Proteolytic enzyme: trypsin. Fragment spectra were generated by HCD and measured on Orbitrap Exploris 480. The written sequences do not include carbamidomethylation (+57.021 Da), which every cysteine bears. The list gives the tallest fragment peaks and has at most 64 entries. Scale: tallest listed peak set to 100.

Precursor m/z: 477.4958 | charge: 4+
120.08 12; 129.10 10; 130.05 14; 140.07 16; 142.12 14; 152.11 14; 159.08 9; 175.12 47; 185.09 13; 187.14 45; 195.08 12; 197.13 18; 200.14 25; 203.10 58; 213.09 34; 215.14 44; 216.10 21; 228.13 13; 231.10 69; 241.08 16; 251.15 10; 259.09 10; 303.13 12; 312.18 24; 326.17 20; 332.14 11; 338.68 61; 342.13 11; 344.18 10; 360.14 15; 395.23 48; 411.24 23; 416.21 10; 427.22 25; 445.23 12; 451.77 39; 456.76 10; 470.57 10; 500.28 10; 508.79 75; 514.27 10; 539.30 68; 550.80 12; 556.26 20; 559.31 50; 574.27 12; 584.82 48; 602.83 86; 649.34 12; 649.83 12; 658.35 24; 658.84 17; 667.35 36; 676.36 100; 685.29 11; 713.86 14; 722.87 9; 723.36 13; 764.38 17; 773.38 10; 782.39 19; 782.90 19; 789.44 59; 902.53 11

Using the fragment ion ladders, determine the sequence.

The precursor at m/z 477.4958, charge 4+, has a neutral mass of 1905.954 Da.

Beginning at water plus a proton (19.018), read the y ions from the C-terminus:
y1 175.12: +156.10 = R
y2 312.18: +137.06 = H
y3 411.24: +99.06 = V
y4 539.30: +128.06 = Q
y5 676.36: +137.06 = H
y6 789.44: +113.08 = L/I
y7 902.53: +113.09 = L/I
From the end of the y ladder to the whole peptide (MH+): 1004.43 = an open gap

The b-ion series, read from the N-terminus, with a start of 1.007 (one proton):
b2 215.14: +214.13 = a gap consistent with L/I + T
b3 344.18: +129.04 = E
b4 445.23: +101.05 = T
b5 574.27: +129.04 = E

From b 574.27, y 902.53 and the neutral mass: 431.17 = an open gap

That gives <214.13>ETE<431.17>LLHQVHR; these steps do not settle the rest. L stands for leucine or isoleucine, which have the same mass.

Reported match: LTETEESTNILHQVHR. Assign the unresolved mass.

Gap 214.13 -> LT (214.132)
Gap 431.17 -> ESTN (431.165)
Peptide mass: 1905.954 Da (calculated).

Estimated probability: 0.99
Peak annotations: 175.12 -> y1, 187.14 -> a2, 197.13 -> b2-H2O, 200.14 -> int. NI-CO, 203.10 -> int. TE-CO, 213.09 -> int. TE-H2O, 215.14 -> b2, 216.10 -> int. TN, 228.13 -> int. NI, 231.10 -> int. TE, 241.08 -> int. EE-H2O, 251.15 -> int. LH, 259.09 -> int. EE, 303.13 -> int. STN, 312.18 -> y2, 326.17 -> b3-H2O, 332.14 -> int. TET, 338.68 -> y5 2+, 342.13 -> int. ETE-H2O, 344.18 -> b3, 360.14 -> int. ETE, 395.23 -> y6 2+, 411.24 -> y3, 416.21 -> int. STNI, 427.22 -> b4-H2O, 445.23 -> b4, 451.77 -> y7 2+, 500.28 -> y8-NH3 2+, 508.79 -> y8 2+, 539.30 -> y4, 550.80 -> y9-NH3 2+, 556.26 -> b5-H2O, 559.31 -> y9 2+, 574.27 -> b5, 602.83 -> y10 2+, 658.35 -> y11-H2O 2+, 658.84 -> y11-NH3 2+, 667.35 -> y11 2+, 676.36 -> y5, 722.87 -> y12-H2O 2+, 723.36 -> y12-NH3 2+, 773.38 -> y13-H2O 2+, 782.39 -> y13 2+, 789.44 -> y6, 902.53 -> y7